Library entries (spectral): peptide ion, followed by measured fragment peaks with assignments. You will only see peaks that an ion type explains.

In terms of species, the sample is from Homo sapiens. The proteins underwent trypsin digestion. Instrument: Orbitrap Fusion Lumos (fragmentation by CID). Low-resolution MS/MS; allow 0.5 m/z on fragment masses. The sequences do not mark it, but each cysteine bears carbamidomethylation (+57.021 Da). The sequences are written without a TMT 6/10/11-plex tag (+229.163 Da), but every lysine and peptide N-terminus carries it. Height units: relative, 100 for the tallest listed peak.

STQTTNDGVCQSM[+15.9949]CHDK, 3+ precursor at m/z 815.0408
<pre>
  376.3 = 43 <y1>
  491.3 = 34 <y2>
  546.4 = 10 <b3>
  628.4 = 31 <y3>
  655.8 = 36 <y8²⁺>
  733.9 = 88 <y10²⁺>
  748.5 = 17 <b5>
  754.8 = 19 <b12²⁺>
  862.5 = 13 <b6>
  977.5 = 100 <b7>
  978.5 = 12 <b7+i>
  1022.5 = 20 <y6>
  1133.6 = 77 <b9>
  1134.6 = 17 <b9+i>
  1150.5 = 8 <y7>
  1293.7 = 18 <b10>
  1310.6 = 15 <y8>
  1421.7 = 13 <b11>
  1508.8 = 9 <b12>
</pre>
Match probability: 0.99

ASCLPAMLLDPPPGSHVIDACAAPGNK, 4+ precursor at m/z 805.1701
<pre>
  322.7 = 19 <y4²⁺>
  376.3 = 5 <y1>
  473.3 = 3 <y2-NH3>
  480.9 = 21 <b7²⁺>
  490.3 = 3 <y2>
  537.4 = 48 <b8²⁺>
  547.4 = 6 <y3>
  593.9 = 24 <b9²⁺>
  639.8 = 29 <y17³⁺>
  644.4 = 72 <y4>
  645.4 = 9 <y4+i>
  661.4 = 16 <b4>
  785.1 = 4 <y13²⁺>
  786.5 = 3 <y6>
  829.5 = 14 <b6>
  959.2 = 100 <y17²⁺>
  960.5 = 23 <b7>
  961.6 = 3 <b7+i>
  1016.7 = 55 <y18²⁺>
  1043.7 = 5 <b18²⁺>
  1073.4 = 17 <y19²⁺>
  1129.5 = 3 <y20²⁺>
  1136.6 = 5 <b20²⁺>
  1252.4 = 4 <b22²⁺>
  1273.7 = 10 <a10>
  1287.9 = 44 <b23²⁺>
  1301.7 = 27 <b10>
  1302.7 = 8 <b10+i>
</pre>
Match probability: 0.99

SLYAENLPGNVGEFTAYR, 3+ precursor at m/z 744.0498
<pre>
  338.2 = 4 <y2>
  409.2 = 5 <y3>
  454.4 = 10 <b6²⁺>
  510.8 = 39 <b7²⁺>
  593.4 = 7 <b3>
  606.0 = 100 <y11²⁺>
  657.4 = 8 <y5>
  662.6 = 9 <y12²⁺>
  664.4 = 10 <b4>
  685.8 = 9 <b11-H2O²⁺ or b11-NH3²⁺>
  694.5 = 84 <b11²⁺>
  719.6 = 6 <y13²⁺>
  722.9 = 7 <b12²⁺>
  786.4 = 5 <y6>
  793.5 = 8 <b5>
  843.5 = 45 <y7>
  844.5 = 5 <y7+i>
  907.5 = 34 <b6>
  908.6 = 4 <b6+i>
  911.6 = 6 <b15²⁺>
  938.2 = 13 <b16-H2O²⁺>
  942.5 = 6 <y8>
  947.0 = 3 <b16²⁺>
  1020.6 = 59 <b7>
  1021.6 = 11 <b7+i>
  1113.6 = 4 <y10>
  1210.6 = 51 <y11>
  1211.6 = 12 <y11+i>
</pre>
Match probability: 0.99

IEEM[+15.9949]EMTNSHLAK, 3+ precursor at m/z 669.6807
<pre>
  349.5 = 14 <y4²⁺>
  376.3 = 33 <y1>
  377.3 = 7 <y1+i>
  447.3 = 100 <y2>
  448.3 = 28 <y2+i>
  560.4 = 74 <y3>
  561.5 = 30 <y3+i>
  697.5 = 13 <y4>
  698.5 = 7 <y4+i>
  724.8 = 61 <b10²⁺>
  780.8 = 13 <b11²⁺>
  877.5 = 13 <b5>
  878.5 = 8 <b5+i>
</pre>
Match probability: 0.90
Other possibilities: IEEMEM[+15.9949]TNSHLAK, probability 0.05